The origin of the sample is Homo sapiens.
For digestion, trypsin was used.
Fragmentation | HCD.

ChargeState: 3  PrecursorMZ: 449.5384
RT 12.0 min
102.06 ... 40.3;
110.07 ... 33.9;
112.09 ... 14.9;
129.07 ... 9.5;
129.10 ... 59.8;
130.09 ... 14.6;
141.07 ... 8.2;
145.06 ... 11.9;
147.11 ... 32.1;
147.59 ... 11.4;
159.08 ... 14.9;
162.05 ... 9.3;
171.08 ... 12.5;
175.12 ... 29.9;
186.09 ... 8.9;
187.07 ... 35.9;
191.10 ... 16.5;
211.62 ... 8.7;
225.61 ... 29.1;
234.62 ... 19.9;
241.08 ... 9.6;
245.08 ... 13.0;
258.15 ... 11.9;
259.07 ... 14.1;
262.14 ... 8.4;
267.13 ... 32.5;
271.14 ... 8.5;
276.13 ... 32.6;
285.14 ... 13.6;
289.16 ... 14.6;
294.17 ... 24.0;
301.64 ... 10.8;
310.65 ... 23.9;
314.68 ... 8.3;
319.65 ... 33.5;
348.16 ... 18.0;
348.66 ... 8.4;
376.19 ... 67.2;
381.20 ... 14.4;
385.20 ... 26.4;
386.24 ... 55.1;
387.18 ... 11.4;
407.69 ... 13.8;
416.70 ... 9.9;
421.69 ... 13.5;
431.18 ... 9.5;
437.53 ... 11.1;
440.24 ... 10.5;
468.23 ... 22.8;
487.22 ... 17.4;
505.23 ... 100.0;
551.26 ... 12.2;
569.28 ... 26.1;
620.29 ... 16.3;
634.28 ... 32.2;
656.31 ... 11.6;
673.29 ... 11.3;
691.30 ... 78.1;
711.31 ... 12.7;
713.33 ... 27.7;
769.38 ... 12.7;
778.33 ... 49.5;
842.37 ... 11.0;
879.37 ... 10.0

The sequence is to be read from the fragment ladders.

For precursor m/z 449.5384 and charge 3+: neutral mass 1345.593 Da.

The y ions, taken from the C-terminus, build up from water plus a proton (19.018):
y1 175.12: +156.10 = R
y2 289.16: +114.04 = N
y3 376.19: +87.03 = S
y4 505.23: +129.04 = E
y5 634.28: +129.05 = E
y6 691.30: +57.02 = G
y7 778.33: +87.03 = S
y8 879.37: +101.04 = T
Intact peptide (MH+) less the final y ion: 467.23 = a gap, left open

b-ion series, N-terminus onward, starting at 1.007 (a proton):
b2 294.17: +293.16 = possibly H + R
b3 381.20: +87.03 = S
b4 468.23: +87.03 = S
b5 569.28: +101.05 = T
b6 656.31: +87.03 = S
b7 713.33: +57.02 = G
b8 842.37: +129.04 = E

That gives <293.16>SSTSGEESNR; these steps do not settle the rest.

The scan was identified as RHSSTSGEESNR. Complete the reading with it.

293.16 = RH (calculated 293.160)
Its calculated mass is 1345.597 Da, and the precursor gives 1345.593.

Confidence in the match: 99%
Labelled peaks:
505.23,y4
691.30,y6
376.19,y3
778.33,y7
102.06,immonium E
187.07,int(GE)
110.07,immonium H
319.65,b6-H2O^2
276.13,b5-H2O^2
634.28,y5
175.12,y1
225.61,b4-H2O^2
713.33,b7
569.28,b5
294.17,b2
468.23,b4
234.62,b4^2
348.16,b7-H2O^2
487.22,y4-H2O
191.10,b3^2
159.08,int(GE-CO)
112.09,immonium R-NH3
289.16,y2
381.20,b3
285.14,b5^2
421.69,b8^2
551.26,b5-H2O
145.06,int(SG)
656.31,b6
147.59,b2^2
673.29,y6-H2O
842.37,b8
440.24,a4
879.37,y8